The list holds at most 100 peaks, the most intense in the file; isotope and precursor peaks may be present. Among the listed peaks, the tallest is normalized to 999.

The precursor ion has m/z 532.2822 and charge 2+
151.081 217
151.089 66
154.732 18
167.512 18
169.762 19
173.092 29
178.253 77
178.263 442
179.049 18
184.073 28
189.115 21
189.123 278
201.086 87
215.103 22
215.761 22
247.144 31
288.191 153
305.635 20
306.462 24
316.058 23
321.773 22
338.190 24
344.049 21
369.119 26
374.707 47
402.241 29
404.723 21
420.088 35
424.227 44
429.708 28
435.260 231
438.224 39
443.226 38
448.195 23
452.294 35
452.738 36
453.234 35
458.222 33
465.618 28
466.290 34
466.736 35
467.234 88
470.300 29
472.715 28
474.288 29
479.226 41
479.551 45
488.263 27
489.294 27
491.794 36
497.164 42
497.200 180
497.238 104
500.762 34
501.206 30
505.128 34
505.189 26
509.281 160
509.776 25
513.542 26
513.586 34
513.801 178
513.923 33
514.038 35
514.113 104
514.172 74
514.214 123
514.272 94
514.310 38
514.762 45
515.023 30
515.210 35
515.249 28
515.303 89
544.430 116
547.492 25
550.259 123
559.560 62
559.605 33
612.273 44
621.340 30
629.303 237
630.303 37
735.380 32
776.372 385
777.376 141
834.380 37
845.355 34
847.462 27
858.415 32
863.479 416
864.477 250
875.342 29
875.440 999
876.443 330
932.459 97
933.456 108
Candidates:
1. AEKNWFVGL	almost certain, 99%
Modifications: none; Formula: C51H74N12O13; Mass error: +0.0 ppm; Bond coverage: 7 of 8; Residues the ladder does not order: A1-E2
Matched peaks:
875.440,b(7)
863.479,y(7)
776.372,b(6)
876.443,b(7) isotope
189.123,y(2)
864.477,y(7) isotope
629.303,b(5)
435.260,y(4)
288.191,y(3)
777.376,b(6) isotope
933.456,b(8) isotope
932.459,b(8)
201.086,b(2)
612.273,b(5)-NH3
438.224,b(7)++
443.226,b(4)
630.303,b(5) isotope
466.736,b(8)++
458.222,b(8)-NH3++
858.415,b(7)-NH3
735.380,y(6)
247.144,int(FV)
621.340,y(5)
173.092,a(2)
429.708,b(7)-NH3++
448.195,int(NWF)

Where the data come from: This sample is of Homo sapiens origin. Experimental condition: material: brain tumor tissue; clinical group: medulloblastoma; extract: HLA class I immunoprecipitation (W6/32). These are peptides measured without any protease digest. Spectra were recorded on Orbitrap Fusion Lumos using CID fragmentation.